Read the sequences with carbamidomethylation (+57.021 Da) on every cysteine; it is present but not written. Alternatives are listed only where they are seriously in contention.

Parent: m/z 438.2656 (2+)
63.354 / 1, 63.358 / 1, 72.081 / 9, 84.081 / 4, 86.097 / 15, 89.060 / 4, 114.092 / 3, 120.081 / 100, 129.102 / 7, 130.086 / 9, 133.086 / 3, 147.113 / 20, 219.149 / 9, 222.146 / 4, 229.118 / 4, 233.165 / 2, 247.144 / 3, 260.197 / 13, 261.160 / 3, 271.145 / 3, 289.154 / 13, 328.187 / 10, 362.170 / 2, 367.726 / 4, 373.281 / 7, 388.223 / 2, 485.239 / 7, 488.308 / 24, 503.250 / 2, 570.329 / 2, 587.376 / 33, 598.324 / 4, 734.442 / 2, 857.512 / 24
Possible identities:
1) (+27.99)-LFVDILK, 75%
Observed mass: 874.517 Da
Interpreted peaks: 72.08 = Imm-V, 84.08 = Imm-K-NH3, 86.10 = Imm-L/I, 114.09 = a1, 120.08 = Imm-F, 129.10 = y1-H2O, 130.09 = y1-NH3, 147.11 = y1, 219.15 = FV-CO internal, 229.12 = DI internal, 247.14 = FV internal, 260.20 = y2, 261.16 = a2, 271.15 = b2-H2O, 289.15 = b2, 328.19 = VDI internal, 362.17 = FVD internal, 367.73 = y6++, 373.28 = y3, 388.22 = b3, 485.24 = b4-H2O, 488.31 = y4, 503.25 = b4, 587.38 = y5, 598.32 = b5-H2O, 734.44 = y6

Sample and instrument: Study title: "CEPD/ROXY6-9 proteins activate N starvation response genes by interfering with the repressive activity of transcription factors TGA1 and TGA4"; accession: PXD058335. organism=Arabidopsis thaliana. Digestion was done with trypsin. The measurements were made on Q Exactive HF. Processing: isotope clusters collapsed and converted to charge 1; other peaks left as measured.